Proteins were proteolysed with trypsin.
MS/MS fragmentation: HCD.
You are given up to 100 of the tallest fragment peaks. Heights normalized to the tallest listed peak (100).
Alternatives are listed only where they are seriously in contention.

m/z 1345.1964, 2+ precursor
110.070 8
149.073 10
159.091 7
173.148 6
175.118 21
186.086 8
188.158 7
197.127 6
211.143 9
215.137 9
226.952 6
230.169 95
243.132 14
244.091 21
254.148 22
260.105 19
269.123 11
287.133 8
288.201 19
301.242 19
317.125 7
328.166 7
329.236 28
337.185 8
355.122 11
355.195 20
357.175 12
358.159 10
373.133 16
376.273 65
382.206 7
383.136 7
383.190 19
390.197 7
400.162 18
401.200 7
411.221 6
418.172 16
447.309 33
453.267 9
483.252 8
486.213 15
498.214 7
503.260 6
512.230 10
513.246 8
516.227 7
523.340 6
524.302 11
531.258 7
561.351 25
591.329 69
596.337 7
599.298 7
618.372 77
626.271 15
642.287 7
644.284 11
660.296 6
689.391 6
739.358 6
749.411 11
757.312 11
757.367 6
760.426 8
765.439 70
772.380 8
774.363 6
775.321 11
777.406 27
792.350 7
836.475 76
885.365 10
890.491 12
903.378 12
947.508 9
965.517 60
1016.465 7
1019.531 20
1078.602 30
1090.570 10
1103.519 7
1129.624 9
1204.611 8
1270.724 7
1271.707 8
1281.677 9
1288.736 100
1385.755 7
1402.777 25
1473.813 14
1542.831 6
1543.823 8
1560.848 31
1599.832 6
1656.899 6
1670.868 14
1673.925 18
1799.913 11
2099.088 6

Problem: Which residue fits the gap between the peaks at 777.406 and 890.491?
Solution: The gap comes to 113.085. The residue that fits is leucine or isoleucine (L/I), residue mass 113.084.

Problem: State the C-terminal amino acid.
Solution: Arginine (R)

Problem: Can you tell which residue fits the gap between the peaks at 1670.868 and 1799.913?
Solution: The peaks are 129.045 apart, matching glutamate (E) with residue mass 129.043.

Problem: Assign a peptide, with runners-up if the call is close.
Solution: (+229.16)-VFDWIEANLNEQQIASNTLVR
Confidence: secure
Other possibilities: none

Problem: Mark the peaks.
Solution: 159.091 (W immonium), 175.118 (y1), 230.169 (intact tag), 301.242 (a1), 329.236 (b1), 591.329 (b3), 689.391 (y6), 749.411 (a4), 760.426 (y7), 777.406 (b4), 890.491 (b5), 1019.531 (b6), 1090.570 (b7), 1129.624 (y10), 1204.611 (b8), 1599.832 (y14), 1670.868 (y15), 1799.913 (y16), 2099.088 (y18)

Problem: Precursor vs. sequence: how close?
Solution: The mass error is -10.8 ppm, as the calculated m/z is 1345.2110.

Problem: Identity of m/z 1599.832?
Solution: At m/z 1599.832 the ion is y14, which denotes the last 14 residues (NLNEQQIASNTLVR), charge 1+.

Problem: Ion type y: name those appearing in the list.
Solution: y1, y6, y7, y10, y14, y15, y16 and y18.